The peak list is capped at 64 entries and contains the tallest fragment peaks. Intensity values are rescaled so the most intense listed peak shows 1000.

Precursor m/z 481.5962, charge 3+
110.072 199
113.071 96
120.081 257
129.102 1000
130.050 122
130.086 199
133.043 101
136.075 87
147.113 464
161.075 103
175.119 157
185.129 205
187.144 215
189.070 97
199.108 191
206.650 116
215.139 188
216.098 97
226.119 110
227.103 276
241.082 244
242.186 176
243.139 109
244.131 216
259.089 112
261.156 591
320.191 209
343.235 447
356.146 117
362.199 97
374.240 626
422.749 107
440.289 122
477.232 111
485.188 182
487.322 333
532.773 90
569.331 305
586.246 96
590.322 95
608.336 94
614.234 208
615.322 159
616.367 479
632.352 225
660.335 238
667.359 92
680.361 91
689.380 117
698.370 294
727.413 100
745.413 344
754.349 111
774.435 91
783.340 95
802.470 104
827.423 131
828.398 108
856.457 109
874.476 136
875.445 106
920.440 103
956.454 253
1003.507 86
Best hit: KLTPEEEEILNK
P(correct): 99%
Runners-up: none
Elemental formula: C63H107N15O23; Precursor error: +0.2 ppm; Explained intensity: 62%; Cleavages seen: 10 of 11; Source protein: Small ribosomal subunit protein eS8 (RPS8, P62241); Protein positions: 128-139; Measured neutral mass: 1441.767 Da; Order not shown by the fragments: K1-L2
Peak identities:
| m/z | ion |
|---|---|
| 147.113 | y1 |
| 261.156 | y2 |
| 374.240 | y3 |
| 487.322 | y4 |
| 616.367 | y5 |
| 745.413 | y6 |
| 1003.507 | y8 |
| 242.186 | b2 |
| 343.235 | b3 |
| 440.289 | b4 |
| 569.331 | b5 |
| 698.370 | b6 |
| 827.423 | b7 |
| 956.454 | b8 |
| 129.102 | y1-H2O |
| 130.086 | y1-NH3 |
| 244.131 | y2-NH3 |
| 727.413 | y6-H2O |
| 856.457 | y7-H2O |
| 680.361 | b6-H2O |
| 187.144 | int. LT-CO |
| 199.108 | int. TP |
| 215.139 | int. LT |
| 227.103 | int. PE |
| 356.146 | int. PEE |
| 485.188 | int. PEEE |
| 614.234 | int. PEEEE |

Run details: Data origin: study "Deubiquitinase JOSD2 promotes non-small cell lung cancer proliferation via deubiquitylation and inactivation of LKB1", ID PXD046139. The material is from Homo sapiens. Sample details: material: cell lysate affinity pull-down. The peptides result from digestion with trypsin. Note that the data were acquired on Q Exactive Plus with HCD fragmentation.